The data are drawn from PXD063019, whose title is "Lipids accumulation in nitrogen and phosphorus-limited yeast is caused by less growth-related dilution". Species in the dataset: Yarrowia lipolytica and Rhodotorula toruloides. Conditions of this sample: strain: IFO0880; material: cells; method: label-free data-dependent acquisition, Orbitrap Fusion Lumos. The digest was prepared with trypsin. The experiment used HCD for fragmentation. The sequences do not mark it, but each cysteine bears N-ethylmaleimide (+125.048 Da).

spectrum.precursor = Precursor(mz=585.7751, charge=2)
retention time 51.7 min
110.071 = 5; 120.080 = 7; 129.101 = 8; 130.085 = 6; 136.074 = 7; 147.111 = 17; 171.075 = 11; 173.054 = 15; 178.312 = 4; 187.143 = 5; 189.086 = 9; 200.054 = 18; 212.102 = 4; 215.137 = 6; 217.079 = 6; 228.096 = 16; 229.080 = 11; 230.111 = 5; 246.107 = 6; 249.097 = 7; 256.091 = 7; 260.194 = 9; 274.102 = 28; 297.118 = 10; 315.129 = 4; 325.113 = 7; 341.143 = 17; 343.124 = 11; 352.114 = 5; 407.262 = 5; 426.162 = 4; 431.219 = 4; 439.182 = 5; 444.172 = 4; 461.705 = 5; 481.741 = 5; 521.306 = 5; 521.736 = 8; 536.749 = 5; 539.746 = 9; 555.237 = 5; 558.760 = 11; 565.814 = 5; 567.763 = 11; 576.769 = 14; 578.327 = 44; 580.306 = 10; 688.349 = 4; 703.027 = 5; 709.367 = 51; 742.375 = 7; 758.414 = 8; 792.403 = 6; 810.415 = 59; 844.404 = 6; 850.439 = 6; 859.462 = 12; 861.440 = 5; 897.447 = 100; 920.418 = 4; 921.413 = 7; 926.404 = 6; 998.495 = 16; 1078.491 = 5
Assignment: GN(deam)TSTMGNFIK, probability 0.95
PTMs: deamidation on N2; Elemental formula: C49H79N13O18S; Monoisotopic mass: 1169.5387 Da; Precursor mass error: -2.6 ppm; Intensity explained: 60%; Bonds covered: 9 of 10; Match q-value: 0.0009; Species: Rhodotorula toruloides; Neutral mass: 1169.536 Da; Order not fixed by the main ion series: G1-N2
Explained peaks: 120.08: imm F; 129.10: y1-H2O; 130.09: y1-NH3; 147.11: y1; 171.08: int(TS-H2O); 173.05: b2; 189.09: int(TS); 217.08: int(N(deam)T); 246.11: a3; 256.09: b3-H2O; 260.19: y2; 274.10: b3; 343.12: b4-H2O; 407.26: y3; 444.17: b5-H2O; 521.31: y4; 576.77: precursor-H2O 2+; 578.33: y5; 709.37: y6; 792.40: y7-H2O; 810.42: y7; 897.45: y8; 998.50: y9